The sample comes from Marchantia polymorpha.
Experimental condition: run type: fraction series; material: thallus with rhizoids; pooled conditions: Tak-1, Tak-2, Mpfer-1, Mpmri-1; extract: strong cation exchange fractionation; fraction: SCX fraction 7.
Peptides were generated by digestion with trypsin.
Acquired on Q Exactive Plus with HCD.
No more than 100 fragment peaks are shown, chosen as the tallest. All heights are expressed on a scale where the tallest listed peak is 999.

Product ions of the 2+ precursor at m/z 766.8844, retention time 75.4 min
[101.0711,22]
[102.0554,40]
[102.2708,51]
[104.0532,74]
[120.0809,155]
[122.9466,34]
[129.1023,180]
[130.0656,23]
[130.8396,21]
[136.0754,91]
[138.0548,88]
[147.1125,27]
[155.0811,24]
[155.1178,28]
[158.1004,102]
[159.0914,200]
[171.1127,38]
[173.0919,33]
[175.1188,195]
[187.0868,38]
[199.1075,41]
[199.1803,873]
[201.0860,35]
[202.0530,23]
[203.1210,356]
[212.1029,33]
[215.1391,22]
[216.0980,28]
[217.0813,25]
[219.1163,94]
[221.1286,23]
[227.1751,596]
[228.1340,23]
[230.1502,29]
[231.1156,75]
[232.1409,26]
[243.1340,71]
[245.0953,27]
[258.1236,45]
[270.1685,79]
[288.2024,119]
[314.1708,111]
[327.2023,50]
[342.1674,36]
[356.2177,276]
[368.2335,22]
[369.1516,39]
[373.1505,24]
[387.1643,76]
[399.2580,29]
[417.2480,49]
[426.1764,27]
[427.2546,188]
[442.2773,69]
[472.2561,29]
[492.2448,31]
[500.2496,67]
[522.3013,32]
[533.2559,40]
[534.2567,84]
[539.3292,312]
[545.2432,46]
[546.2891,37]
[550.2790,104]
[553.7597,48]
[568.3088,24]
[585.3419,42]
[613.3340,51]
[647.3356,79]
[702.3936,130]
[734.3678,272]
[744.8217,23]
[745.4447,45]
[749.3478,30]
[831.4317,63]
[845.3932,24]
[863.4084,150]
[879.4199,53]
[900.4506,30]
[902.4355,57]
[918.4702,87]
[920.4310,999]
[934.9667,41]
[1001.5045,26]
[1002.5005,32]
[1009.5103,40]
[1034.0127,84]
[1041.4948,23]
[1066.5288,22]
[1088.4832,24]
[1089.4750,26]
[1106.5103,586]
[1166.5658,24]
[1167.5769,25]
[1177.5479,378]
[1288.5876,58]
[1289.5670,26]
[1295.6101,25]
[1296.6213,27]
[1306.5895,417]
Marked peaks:
y1 175.1188
y2 288.2024
y3 417.2480
y4 546.2891
y5 647.3356
y6 734.3678
y7 863.4084
y8 920.4310
y9 1106.5103
y9^2 553.7597
y10 1177.5479
y11 1306.5895
b2 227.1751
b3 356.2177
b4 427.2546
b5 613.3340
y7-18 845.3932
y9-17 1089.4750
y9-17^2 545.2432
y11-18 1288.5876
y11-17 1289.5670
a2 199.1803
a4 399.2580
a5 585.3419
int. EA-28 173.0919
int. EA 201.0860
int. IE-28 215.1391
int. ES 217.0813
int. IE 243.1340
int. AW 258.1236
int. IEA 314.1708
int. WGE 373.1505
int. EAW 387.1643
int. IEAW 500.2496
imm. E 102.0554
imm. W 159.0914
Top hit: LIEAWGESTEELR
Confidence: 99%
Mods: none; Molecular formula: C67H105N17O24; Monoisotopic mass: 1531.7518 Da; Precursor error: +1.6 ppm; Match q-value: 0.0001; Observed mass: 1531.754 Da; Residues whose order the peaks leave open: none